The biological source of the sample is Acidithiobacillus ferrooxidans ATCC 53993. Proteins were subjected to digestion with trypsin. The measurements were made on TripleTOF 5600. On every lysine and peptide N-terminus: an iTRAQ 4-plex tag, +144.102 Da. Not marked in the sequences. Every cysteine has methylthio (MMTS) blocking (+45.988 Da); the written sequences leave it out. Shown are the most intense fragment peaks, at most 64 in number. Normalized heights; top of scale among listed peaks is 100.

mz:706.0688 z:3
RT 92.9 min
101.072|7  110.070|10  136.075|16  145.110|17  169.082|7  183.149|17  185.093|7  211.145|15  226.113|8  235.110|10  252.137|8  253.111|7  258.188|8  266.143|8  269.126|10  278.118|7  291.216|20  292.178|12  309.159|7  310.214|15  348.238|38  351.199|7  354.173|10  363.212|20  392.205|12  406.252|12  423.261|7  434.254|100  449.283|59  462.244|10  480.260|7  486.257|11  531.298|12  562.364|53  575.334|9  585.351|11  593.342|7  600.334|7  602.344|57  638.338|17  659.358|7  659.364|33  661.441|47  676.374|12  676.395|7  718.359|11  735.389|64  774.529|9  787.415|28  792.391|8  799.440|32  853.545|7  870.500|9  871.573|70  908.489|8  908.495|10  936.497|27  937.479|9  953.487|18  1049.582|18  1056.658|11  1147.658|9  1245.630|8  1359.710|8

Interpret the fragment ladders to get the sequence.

The precursor at m/z 706.0688 with charge 3+ has a neutral mass of 2115.185 Da.

We read the y series from the C-terminus, starting from water plus a proton (19.018):
y1 291.216: +272.198 = K(+144.10)
y2 348.238: +57.022 = G
y3 449.283: +101.045 = T
y4 562.364: +113.081 = L/I
y5 661.441: +99.077 = V
y6 774.529: +113.088 = L/I
y7 871.573: +97.044 = P
y9 1056.658: +185.085 = a gap that may be A + N, or G + Q (this step gives no order)
Intact peptide (MH+) less the final y ion: 1059.53 = a gap (residues unknown)

b series read N-terminus first; origin at a proton (1.007):
b1 292.178: +291.171 = F with the terminal +144.10
b2 363.212: +71.034 = A
b3 434.254: +71.042 = A
b4 531.298: +97.044 = P
b5 602.344: +71.046 = A
b6 659.364: +57.020 = G
b7 787.415: +128.051 = Q
b? 1245.630: +458.215 = a gap (residues unknown)

From b 787.415, y 1056.658 and the neutral mass: 273.13 = a gap that may be S + W (this step gives no order)

These singly charged ions give only part of the sequence: FAAPAGQ{273.13}{185.085}PLVLTGK. Read L as L or I.

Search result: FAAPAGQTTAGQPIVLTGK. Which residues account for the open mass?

Gap 273.13 -> TTA (273.132)
Gap 185.085 -> GQ (185.080)
Total: 2115.193 Da calculated, 2115.185 Da from the precursor.

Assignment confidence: secure
Assigned peaks: 101.072 [Q immonium]; 145.110 [tag ion]; 183.149 [internal-PI-CO]; 211.145 [internal-PI]; 291.216 [y1]; 292.178 [b1]; 310.214 [internal-PIV]; 348.238 [y2]; 363.212 [b2]; 406.252 [a3]; 434.254 [b3]; 449.283 [y3]; 531.298 [b4]; 562.364 [y4]; 602.344 [b5]; 659.364 [b6]; 661.441 [y5]; 774.529 [y6]; 787.415 [b7]; 871.573 [y7]; 1056.658 [y9]; 1245.630 [b12]
Apparently also in the isolation window: IVNGGVDHLVQTNESTYIPAGTPHR/4 at m/z 705.62, with 585.351 [b5]; 638.338 [y6]; 735.389 [y7]; 799.440 [b7]; 936.497 [b8]; 1049.582 [b9]